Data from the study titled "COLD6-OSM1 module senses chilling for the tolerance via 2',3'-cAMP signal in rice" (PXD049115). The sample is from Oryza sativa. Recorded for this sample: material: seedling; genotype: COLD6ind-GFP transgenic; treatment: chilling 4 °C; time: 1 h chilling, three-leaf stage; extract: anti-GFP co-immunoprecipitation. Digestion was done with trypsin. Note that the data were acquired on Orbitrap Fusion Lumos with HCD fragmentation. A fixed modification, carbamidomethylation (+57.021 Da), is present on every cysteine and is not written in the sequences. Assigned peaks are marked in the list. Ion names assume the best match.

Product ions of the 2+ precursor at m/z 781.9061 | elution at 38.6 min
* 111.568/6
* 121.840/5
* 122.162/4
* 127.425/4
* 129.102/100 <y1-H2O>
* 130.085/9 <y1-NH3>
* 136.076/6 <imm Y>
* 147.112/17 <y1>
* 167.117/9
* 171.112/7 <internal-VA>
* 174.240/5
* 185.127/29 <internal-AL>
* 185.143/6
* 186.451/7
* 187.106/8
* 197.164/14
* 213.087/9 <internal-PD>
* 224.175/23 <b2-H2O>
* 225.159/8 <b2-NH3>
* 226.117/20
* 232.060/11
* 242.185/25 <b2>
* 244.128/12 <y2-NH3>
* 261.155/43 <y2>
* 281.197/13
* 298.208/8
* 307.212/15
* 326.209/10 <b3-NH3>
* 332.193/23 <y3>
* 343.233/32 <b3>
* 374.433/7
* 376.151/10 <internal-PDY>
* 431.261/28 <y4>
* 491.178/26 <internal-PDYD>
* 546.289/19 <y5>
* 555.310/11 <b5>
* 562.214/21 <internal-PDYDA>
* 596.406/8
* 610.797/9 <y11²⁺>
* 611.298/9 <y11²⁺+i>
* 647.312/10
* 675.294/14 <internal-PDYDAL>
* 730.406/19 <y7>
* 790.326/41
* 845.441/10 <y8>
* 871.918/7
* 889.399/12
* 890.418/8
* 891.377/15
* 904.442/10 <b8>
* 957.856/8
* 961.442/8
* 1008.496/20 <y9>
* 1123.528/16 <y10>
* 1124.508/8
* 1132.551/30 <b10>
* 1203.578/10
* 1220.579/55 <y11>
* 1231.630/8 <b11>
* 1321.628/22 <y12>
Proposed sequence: KLTPDYDALDVANK
Est. probability: 99%
Formula: C69H111N17O24
Calculated mass: 1561.7988 Da
Intensity explained: 71%